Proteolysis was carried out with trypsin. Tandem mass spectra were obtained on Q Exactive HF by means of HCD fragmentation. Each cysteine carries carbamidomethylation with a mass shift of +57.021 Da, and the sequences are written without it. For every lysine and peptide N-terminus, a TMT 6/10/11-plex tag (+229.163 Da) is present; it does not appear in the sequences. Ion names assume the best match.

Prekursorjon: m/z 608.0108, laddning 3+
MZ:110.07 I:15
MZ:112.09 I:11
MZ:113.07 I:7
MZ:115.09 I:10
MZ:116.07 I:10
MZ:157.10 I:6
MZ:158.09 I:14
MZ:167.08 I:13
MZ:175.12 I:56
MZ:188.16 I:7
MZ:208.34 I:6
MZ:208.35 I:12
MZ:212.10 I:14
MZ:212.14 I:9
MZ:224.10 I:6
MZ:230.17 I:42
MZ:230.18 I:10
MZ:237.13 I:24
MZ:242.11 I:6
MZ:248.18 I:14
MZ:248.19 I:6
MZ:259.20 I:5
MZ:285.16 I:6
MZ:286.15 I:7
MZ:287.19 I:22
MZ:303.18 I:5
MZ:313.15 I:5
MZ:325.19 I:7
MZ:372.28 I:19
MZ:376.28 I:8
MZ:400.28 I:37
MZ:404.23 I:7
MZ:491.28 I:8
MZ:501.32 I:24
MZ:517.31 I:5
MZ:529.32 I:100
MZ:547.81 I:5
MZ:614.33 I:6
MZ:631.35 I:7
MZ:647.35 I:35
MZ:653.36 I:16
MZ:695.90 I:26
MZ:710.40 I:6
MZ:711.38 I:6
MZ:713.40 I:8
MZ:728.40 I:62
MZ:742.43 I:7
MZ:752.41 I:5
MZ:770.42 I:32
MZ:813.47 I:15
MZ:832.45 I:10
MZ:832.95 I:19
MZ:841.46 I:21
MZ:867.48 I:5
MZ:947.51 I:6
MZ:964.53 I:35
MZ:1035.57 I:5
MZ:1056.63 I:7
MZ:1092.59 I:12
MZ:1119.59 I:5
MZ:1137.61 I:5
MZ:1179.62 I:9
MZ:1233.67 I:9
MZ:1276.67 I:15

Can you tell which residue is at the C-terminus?
That is arginine (R).

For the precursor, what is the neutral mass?
Multiplying (m/z − 1.00728) by 3 gives a neutral mass of 1821.011 Da.

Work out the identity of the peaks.
112.09 (immonium R-NH3), 158.09 (y1-NH3), 175.12 (y1), 212.10 (internal PN), 224.10 (internal PSG-H2O), 230.17 (tag ion), 242.11 (internal PSG), 259.20 (a1), 286.15 (y2-NH3), 287.19 (b1), 303.18 (y2), 313.15 (internal PSGA), 325.19 (internal PNL), 372.28 (a2), 400.28 (b2), 404.23 (y3), 491.28 (y8²⁺), 501.32 (a3), 517.31 (y4), 529.32 (b3), 547.81 (b9²⁺), 614.33 (y5-NH3), 631.35 (y5), 647.35 (y12²⁺), 653.36 (b11²⁺), 710.40 (y6-H2O), 711.38 (y6-NH3), 713.40 (b5), 728.40 (y6), 742.43 (a6), 752.41 (b6-H2O), 770.42 (b6), 813.47 (a7), 841.46 (b7), 867.48 (y7-NH3), 964.53 (y8-NH3), 1035.57 (y9-NH3), 1092.59 (y10-NH3), 1179.62 (y11-NH3), 1276.67 (y12-NH3)

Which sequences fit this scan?
GLEPSGAPRPNLTQR (high, 99%)

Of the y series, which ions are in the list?
y1, y2, y3, y4, y5, y6, y8 and y12.

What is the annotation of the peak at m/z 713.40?
m/z: 713.40 | Ion: b5 | Description: the first 5 residues (GLEPS), charge 1+

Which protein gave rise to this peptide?
Protein FAM83H (FAM83H, Q6ZRV2), residues 533 to 547.

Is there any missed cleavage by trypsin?
None present.